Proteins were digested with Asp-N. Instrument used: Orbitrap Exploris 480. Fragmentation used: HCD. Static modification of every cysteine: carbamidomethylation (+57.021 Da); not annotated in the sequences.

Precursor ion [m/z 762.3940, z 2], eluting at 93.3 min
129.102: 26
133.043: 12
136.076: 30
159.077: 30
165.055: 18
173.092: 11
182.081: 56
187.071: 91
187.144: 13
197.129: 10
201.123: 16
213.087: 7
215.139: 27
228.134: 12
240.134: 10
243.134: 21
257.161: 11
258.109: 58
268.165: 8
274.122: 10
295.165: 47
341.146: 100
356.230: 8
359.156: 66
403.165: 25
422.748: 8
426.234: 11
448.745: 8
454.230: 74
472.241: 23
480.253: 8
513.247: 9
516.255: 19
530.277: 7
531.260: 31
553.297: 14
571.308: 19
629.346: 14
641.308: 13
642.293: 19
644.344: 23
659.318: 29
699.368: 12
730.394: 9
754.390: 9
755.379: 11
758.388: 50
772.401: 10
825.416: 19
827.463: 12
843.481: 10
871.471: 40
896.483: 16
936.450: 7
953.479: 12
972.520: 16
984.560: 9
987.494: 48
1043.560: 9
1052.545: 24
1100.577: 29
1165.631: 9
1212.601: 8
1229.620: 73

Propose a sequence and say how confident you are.
1) DAATIVQKCLEIY (prob. 0.99)

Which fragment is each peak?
{"Imm-C(cam)": 133.043, "Imm-Y": 136.076, "a2": 159.077, "internal AT": 173.092, "y1": 182.081, "b2": 187.071, "internal TI-CO": 187.144, "internal TI-H2O": 197.129, "internal TI": 215.139, "internal VQ": 228.134, "internal LE": 243.134, "internal QK": 257.161, "b3": 258.109, "internal CL": 274.122, "y2": 295.165, "b4-H2O": 341.146, "internal VQK": 356.230, "b4": 359.156, "internal CLE": 403.165, "b5-H2O": 454.230, "b5": 472.241, "internal QKCL": 530.277, "internal KCLE": 531.260, "b6-H2O": 553.297, "b6": 571.308, "b7": 699.368, "y6": 825.416, "b8": 827.463, "y7-NH3": 936.450, "y7": 953.479, "b9": 987.494, "y8": 1052.545, "b10": 1100.577, "y9": 1165.631, "b11-NH3": 1212.601, "b11": 1229.620}

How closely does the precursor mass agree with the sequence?
Referenced to the computed m/z of 762.3923, the error is +2.2 ppm.